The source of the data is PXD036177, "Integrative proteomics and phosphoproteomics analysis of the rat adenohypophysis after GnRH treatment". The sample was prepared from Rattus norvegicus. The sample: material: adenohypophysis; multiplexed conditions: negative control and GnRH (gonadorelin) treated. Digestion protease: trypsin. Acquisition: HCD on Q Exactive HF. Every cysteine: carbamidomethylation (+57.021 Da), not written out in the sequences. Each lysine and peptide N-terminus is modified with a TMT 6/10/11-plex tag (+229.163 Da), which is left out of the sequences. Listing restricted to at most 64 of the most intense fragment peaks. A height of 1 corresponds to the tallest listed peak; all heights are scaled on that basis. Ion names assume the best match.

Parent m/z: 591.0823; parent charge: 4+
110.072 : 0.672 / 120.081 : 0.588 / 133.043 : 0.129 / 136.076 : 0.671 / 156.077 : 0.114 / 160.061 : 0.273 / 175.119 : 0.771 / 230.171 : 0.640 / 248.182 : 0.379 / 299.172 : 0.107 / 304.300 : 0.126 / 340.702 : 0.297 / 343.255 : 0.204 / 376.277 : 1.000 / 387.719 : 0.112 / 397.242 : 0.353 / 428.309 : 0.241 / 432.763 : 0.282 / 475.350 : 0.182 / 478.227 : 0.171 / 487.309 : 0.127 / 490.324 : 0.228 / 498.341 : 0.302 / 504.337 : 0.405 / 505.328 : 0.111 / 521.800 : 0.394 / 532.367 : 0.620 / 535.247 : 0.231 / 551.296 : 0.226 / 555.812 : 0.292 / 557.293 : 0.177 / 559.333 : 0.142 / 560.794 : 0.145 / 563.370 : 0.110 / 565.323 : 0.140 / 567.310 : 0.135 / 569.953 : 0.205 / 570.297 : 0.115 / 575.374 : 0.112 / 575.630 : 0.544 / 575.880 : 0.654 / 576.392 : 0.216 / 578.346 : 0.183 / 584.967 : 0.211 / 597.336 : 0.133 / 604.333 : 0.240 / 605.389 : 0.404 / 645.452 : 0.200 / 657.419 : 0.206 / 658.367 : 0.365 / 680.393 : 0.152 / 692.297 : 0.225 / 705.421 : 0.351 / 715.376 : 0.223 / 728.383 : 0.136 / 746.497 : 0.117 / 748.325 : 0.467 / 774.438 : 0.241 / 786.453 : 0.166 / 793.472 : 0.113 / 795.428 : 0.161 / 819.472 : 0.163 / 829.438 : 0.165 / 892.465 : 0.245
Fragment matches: 376.277 is y1; 504.337 is y2; 605.389 is y3; 819.472 is y5; 521.800 is b7^2; 578.346 is b8^2; 658.367 is b9^2; 715.376 is b10^2; 829.438 is b12^2; 487.309 is y2-17; 559.333 is b3-18; 110.072 is imm(H); 133.043 is imm(C(cam)); 136.076 is imm(Y); 230.171 is intact tag
Plausible peptides: {"AIYHTLNLCNIDVTQK": "almost certain, 99%"}
PTMs: only the fixed ones
Error: +3.1 ppm
Share of listed intensity explained: 32%
Cleavages seen: 9 of 15
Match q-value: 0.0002
From protein: V-type proton ATPase 116 kDa subunit a 1 (Atp6v0a1, P25286)
Protein's organism: Rattus norvegicus
Residues the ladder does not order: A1-N7
Apparently also in the isolation window: EHALLAYTLGVK, charge 3, m/z 591.69; its peaks: 475.350 is y2; 532.367 is y3; 567.310 is b3; 645.452 is y4; 680.393 is b4; 746.497 is y5